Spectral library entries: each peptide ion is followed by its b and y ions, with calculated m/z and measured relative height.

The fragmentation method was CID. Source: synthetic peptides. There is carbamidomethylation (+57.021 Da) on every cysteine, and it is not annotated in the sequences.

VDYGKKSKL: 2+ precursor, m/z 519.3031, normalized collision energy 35
215.103 30 b2
260.197 20 y2
347.229 240 y3
412.255 999 y7(2+)
435.187 10 b4
453.756 490 b8(2+)
469.769 220 y8(2+)
475.324 60 y4
563.282 40 b5
603.419 20 y5
660.440 100 y6
691.377 30 b6
778.409 20 b7
823.504 90 y7
938.531 20 y8

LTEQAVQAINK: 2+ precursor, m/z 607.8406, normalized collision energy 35
215.139 100 b2
261.156 559 y2
344.182 40 b3
374.240 280 y3
436.253 10 y8(2+)
445.277 679 y4
472.240 160 b4
500.775 300 y9(2+)
543.277 340 b5
551.299 120 y10(2+)
573.336 999 y5
642.346 430 b6
672.404 719 y6
743.441 559 y7
770.404 300 b7
841.441 230 b8
871.500 390 y8
954.525 629 b9
1000.542 400 y9
1068.568 160 b10
1101.590 30 y10

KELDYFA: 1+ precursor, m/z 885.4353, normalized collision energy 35
258.145 30 b2
371.229 100 b3
400.187 10 y3
486.256 320 b4
628.298 40 y5
649.319 549 b5
757.340 30 y6
796.388 999 b6

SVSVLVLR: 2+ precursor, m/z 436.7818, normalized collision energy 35
175.119 50 y1
187.108 310 b2
274.140 40 b3
288.203 100 y2
343.732 90 y6(2+)
373.208 70 b4
387.271 180 y3
486.292 100 b5
500.355 240 y4
585.361 50 b6
599.424 80 y5
686.456 999 y6
698.445 30 b7

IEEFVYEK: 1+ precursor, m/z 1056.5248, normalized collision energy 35
372.177 130 b3
439.219 989 y3
519.245 230 b4
538.287 390 y4
618.313 190 b5
685.356 629 y5
781.377 330 b6
814.398 999 y6
910.419 310 b7
943.441 90 y7

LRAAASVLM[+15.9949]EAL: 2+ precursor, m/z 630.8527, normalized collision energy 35
203.139 12 y2
270.192 37 b2
332.182 37 y3
341.230 12 b3
412.267 50 b4
465.266 75 b9(2+)
479.217 100 y4
483.304 137 b5
529.787 887 b10(2+)
565.305 999 b11(2+)
570.336 62 b6
574.311 87 y11(2+)
592.301 137 y5
669.404 237 b7
691.370 25 y6
778.401 62 y7
782.488 262 b8
849.439 37 y8
929.524 200 b9
991.513 37 y10
1058.566 112 b10
1129.603 37 b11

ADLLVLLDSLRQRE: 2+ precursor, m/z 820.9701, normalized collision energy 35
300.155 40 b3
304.162 10 y2
413.239 50 b4
432.220 30 y3
452.236 20 y7(2+)
512.308 80 b5
565.320 10 y9(2+)
605.364 10 b11(2+)
614.854 30 y10(2+)
625.392 60 b6
669.393 40 b12(2+)
671.396 70 y11(2+)
701.405 40 y5
727.938 999 y12(2+)
738.476 50 b7
747.444 180 b13(2+)
785.452 120 y13(2+)
788.437 340 y6
853.503 30 b8
903.464 40 y7
940.535 20 b9
1016.548 20 y8
1129.632 20 y9
1209.720 40 b11
1454.869 40 y12

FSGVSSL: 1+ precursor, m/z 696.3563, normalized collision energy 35
219.134 30 y2
235.108 80 b2
292.129 140 b3
306.166 120 y3
391.198 999 b4
405.234 60 y4
462.256 250 y5
478.230 490 b5
549.288 70 y6
565.262 689 b6

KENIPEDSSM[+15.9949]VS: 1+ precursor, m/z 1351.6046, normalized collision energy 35
485.272 60 b4
582.325 10 b5
711.367 110 b6
826.394 789 b7
867.340 999 y8
913.426 100 b8
980.424 100 y9
1000.458 110 b9
1094.467 30 y10
1147.494 160 b10
1223.510 60 y11
1246.562 969 b11

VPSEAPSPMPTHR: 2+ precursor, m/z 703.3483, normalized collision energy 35
312.178 10 y2
369.689 10 y6(2+)
413.226 60 y3
461.732 50 y8(2+)
484.240 170 b5
510.278 150 y4
561.772 20 y10(2+)
605.288 70 y11(2+)
616.292 20 b12(2+)
641.319 20 y5
653.814 340 y12(2+)
668.325 40 b7
738.372 150 y6
825.404 50 y7
896.418 60 b9
922.456 999 y8
993.471 170 b10
1122.536 40 y10
1209.568 80 y11
1231.578 40 b12

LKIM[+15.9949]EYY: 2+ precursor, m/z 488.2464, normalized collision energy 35
182.081 529 y1
242.186 200 b2
316.178 10 b5(2+)
345.145 210 y2
355.270 60 b3
397.709 170 b6(2+)
431.704 10 y6(2+)
474.187 160 y3
502.306 210 b4
621.222 70 y4
631.348 240 b5
734.307 350 y5
794.412 999 b6
862.401 40 y6

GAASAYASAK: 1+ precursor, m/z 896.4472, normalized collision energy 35
287.135 125 b4
305.182 428 y3
358.172 482 b5
376.219 945 y4
521.235 589 b6
539.282 945 y5
592.273 339 b7
610.320 500 y6
679.305 660 b8
697.352 999 y7
750.342 660 b9
768.389 624 y8
839.426 196 y9

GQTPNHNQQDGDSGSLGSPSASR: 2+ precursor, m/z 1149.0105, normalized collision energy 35
517.273 140 y5
604.305 60 y6
635.290 60 b6
661.326 140 y7
749.333 50 b7
774.410 80 y8
861.442 60 y9
877.391 50 b8
900.399 80 y18(2+)
918.464 80 y10
957.420 20 y19(2+)
1005.496 999 y11
1056.470 170 y21(2+)
1120.523 490 y12
1177.544 719 y13
1292.571 430 y14
1379.557 20 b13
1420.630 50 y15
1436.578 20 b14
1523.611 20 b15
1548.688 60 y16
1636.695 60 b16
1662.731 150 y17
1693.716 20 b17
1780.748 60 b18
1799.790 20 y18

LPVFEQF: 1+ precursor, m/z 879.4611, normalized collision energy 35
294.145 40 y2
310.213 40 b3
457.281 170 b4
570.256 130 y4
586.324 559 b5
669.324 70 y5
714.382 999 b6
766.377 170 y6